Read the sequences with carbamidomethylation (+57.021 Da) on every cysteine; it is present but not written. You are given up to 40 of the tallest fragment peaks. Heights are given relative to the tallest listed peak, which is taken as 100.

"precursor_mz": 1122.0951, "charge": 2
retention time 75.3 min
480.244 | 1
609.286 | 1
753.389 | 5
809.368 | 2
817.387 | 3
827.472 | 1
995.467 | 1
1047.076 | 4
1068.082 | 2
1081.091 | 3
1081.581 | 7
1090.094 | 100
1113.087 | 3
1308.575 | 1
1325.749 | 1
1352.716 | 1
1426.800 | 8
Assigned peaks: 827.472 y9, 1325.749 y15, 1426.800 y16, 817.387 b7, 753.389 b7-CH4SO, 1352.716 b14-CH4SO, 1090.094 prec-CH4SO^2, 1113.087 prec-H2O^2
Proposed peptides:
1) RGM[Oxidation]EVIDTGAALSVPVGGATLGR: low
Observed mass: 2242.176 Da

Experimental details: Sample from Lathyrus oleraceus. The sample was digested using trypsin. Instrument of acquisition: Orbitrap Eclipse.